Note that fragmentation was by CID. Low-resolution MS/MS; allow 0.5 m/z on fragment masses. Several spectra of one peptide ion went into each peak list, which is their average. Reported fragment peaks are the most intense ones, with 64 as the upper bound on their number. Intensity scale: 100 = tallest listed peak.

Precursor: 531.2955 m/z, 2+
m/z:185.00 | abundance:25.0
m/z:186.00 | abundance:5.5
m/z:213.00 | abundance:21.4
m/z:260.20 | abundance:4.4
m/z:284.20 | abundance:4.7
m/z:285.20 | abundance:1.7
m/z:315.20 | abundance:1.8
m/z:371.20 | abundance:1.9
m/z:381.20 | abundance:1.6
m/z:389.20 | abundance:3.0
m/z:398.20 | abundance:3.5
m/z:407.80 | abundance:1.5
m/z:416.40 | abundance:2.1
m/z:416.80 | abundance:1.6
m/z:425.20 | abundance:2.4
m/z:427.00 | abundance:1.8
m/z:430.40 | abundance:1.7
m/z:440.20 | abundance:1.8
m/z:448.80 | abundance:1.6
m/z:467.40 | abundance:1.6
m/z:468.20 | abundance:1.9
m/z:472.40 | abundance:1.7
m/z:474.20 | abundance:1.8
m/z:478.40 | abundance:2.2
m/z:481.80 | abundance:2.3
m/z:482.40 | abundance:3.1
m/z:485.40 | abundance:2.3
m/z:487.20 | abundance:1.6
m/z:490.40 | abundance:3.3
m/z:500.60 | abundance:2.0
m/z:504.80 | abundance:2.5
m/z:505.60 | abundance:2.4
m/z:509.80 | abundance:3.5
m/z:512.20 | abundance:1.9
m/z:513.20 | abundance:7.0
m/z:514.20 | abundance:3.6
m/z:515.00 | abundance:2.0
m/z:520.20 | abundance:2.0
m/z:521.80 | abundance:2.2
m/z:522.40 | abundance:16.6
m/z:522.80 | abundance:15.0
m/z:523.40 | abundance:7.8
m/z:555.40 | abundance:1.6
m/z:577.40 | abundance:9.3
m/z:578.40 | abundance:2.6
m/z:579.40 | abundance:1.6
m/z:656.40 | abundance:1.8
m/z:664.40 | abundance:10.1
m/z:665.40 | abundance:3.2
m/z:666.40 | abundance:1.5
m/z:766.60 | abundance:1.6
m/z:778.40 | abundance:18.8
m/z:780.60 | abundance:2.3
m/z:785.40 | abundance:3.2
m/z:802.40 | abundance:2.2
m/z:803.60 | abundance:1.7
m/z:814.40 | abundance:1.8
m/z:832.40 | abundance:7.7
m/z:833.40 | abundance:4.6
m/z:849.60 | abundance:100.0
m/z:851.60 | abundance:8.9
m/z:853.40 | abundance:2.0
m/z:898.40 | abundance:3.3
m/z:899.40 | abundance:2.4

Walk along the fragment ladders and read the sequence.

Given a precursor m/z of 531.2955 and a charge of 2+, the neutral mass equals 1060.576 Da.

With water plus a proton (19.018) as the starting point, the y ladder from the C-terminus reads:
y2 260.20: +241.18 = a gap consistent with K/Q + L/I
y3 389.20: +129.00 = E
y4 490.40: +101.20 = T
y5 577.40: +87.00 = S
y6 664.40: +87.00 = S
y7 778.40: +114.00 = N
y8 849.60: +71.20 = A
Taking the last y ion from MH+ leaves 211.98 = a gap consistent with D + P, or L/I + V

From a start of one proton (1.007), the b ions read from the N-terminal end:
b2 213.00: +211.99 = a gap consistent with D + P, or L/I + V
b3 284.20: +71.20 = A
b4 398.20: +114.00 = N
b5 485.40: +87.20 = S
b ion 802.40: +317.00 = a gap consistent with M + W
From the final b ion to the full peptide (MH+, water subtracted): 241.17 = a gap consistent with K/Q + L/I

Putting the steps together: <gap 211.99>ANSSTE<gap 241.18>. This is not a full sequence.

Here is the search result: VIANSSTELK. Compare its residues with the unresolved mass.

211.99 = VI (calculated 212.152)
241.18 = LK (calculated 241.179)
Total: 1060.576 Da calculated, 1060.576 Da from the precursor.

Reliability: almost certain
Identified fragments: 260.20 y2 +LK, 389.20 y3 +E, 490.40 y4 +T, 577.40 y5 +S, 664.40 y6 +S, 778.40 y7 +N, 849.60 y8 +A, 425.20 y8²⁺, 481.80 y9²⁺ +I, 213.00 b2 +VI, 284.20 b3 +A, 398.20 b4 +N, 485.40 b5 +S, 802.40 b8 +STE, 832.40 y8-NH3, 785.40 b8-NH3, 898.40 b9-NH3, 522.40 precursor-H2O²⁺, 578.40 y5 isotope, 665.40 y6 isotope, 833.40 y8-NH3 isotope, 899.40 b9-NH3 isotope